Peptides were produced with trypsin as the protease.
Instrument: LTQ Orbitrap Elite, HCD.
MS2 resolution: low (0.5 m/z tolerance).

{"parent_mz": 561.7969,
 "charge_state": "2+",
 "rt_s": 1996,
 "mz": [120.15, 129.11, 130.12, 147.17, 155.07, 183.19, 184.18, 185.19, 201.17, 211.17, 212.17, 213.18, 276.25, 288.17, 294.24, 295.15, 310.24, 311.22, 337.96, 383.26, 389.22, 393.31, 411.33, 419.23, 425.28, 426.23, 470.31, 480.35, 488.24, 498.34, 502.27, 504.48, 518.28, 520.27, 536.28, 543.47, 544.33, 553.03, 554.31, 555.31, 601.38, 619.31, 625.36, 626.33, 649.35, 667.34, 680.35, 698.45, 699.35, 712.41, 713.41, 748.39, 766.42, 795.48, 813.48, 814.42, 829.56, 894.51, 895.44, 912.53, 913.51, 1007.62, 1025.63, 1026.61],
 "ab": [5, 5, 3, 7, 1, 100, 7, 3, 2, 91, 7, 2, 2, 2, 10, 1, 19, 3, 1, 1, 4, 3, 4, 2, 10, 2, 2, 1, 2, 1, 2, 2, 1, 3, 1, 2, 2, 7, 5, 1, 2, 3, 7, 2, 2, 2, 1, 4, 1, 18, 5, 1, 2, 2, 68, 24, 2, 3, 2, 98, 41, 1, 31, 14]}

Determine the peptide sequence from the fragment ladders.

The neutral mass calculated from the precursor m/z 561.7969 and charge 2+ is 1121.579 Da.

The y ions, taken from the C-terminus, build up from water plus a proton (19.018):
y1 147.17: +128.15 = K/Q
y2 294.24: +147.07 = F
y3 425.28: +131.04 = M
y4 554.31: +129.03 = E
y5 625.36: +71.05 = A
y6 712.41: +87.05 = S
y7 813.48: +101.07 = T
y8 912.53: +99.05 = V
y9 1025.63: +113.10 = L/I
Delta mass, final y ion to intact peptide (MH+): 96.96 = P

b series, reading in from the N-terminus, initial value a proton (1.007):
b2 211.17: +210.16 = a gap that may be L/I + P (this step gives no order)
b3 310.24: +99.07 = V
b4 411.33: +101.09 = T
b5 498.34: +87.01 = S
b7 698.45: +200.11 = a gap that may be A + E, or C + P, or L/I + S, or T + V (this step gives no order)
b8 829.56: +131.11 = M
Gap from the last b ion to MH+ - H2O: 275.02 = a gap that may be F + K/Q, or K/Q + M(+15.99) (this step gives no order)

Sequence matched: PLVTSAEMFK (theoretical mass 1121.579 Da). The masses do not tell L from I or K from Q, so that choice is not read from the ladders.

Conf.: confident, 99%
Annotation:
120.15: immonium F
129.11: y1-H2O
147.17: y1
183.19: a2
211.17: b2
294.24: y2
310.24: b3
393.31: b4-H2O
411.33: b4
425.28: y3
426.23: y3 iso1
498.34: b5
553.03: prec-H2O(2+)
554.31: y4
555.31: y4 iso1
625.36: y5
626.33: y5 iso1
698.45: b7
699.35: b7 iso1
712.41: y6
713.41: y6 iso1
813.48: y7
814.42: y7 iso1
829.56: b8
894.51: y8-H2O
912.53: y8
913.51: y8 iso1
1025.63: y9
1026.61: y9 iso1